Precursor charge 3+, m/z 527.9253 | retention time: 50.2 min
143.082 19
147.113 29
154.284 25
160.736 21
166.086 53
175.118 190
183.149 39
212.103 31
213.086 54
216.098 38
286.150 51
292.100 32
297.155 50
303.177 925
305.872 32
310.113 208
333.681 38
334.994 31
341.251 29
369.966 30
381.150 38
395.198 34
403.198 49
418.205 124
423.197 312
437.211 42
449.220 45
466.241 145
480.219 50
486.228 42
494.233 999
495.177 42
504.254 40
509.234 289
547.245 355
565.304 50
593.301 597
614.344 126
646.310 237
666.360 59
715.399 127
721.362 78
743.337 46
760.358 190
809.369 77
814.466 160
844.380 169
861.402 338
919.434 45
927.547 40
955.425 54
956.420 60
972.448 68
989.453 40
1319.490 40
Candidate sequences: {"HGDIAVQTNVEDQR": 0.99}
Modifications: none | Chemical formula: C64H104N22O25 | Calculated mass: 1580.7543 Da | Precursor mass error: -0.1 ppm | Bond coverage: 11 of 13 | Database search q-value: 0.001 | Protein: Ferredoxin-dependent glutamate synthase (MMINT_07470, R9T9R2) | Location: 190-203 | Observed mass: 1580.754 Da | Residues whose order the peaks leave open: H1-D3
Peak assignments: 175.118 = y1+, 212.103 = b4++, 216.098 = internal TN, 286.150 = y2-NH3+, 292.100 = b3-H2O+, 297.155 = b6++, 303.177 = y2+, 310.113 = b3+, 403.198 = b8-NH3++, 418.205 = y3+, 423.197 = b4+, 466.241 = a5+, 486.228 = y8-H2O++, 494.233 = b5+, 547.245 = y4+, 565.304 = a6+, 593.301 = b6+, 646.310 = y5+, 721.362 = b7+, 760.358 = y6+, 844.380 = y7-NH3+, 861.402 = y7+, 989.453 = y8+

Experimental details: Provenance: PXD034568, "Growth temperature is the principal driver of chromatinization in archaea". The sample: organism: Methanomassiliicoccus luminyensis; strain: DSM 25720; material: cells; extract: whole cell extract; time: 10 days growth. Proteins were proteolysed with trypsin. For these measurements the instrument was Q Exactive and fragmentation was done by HCD.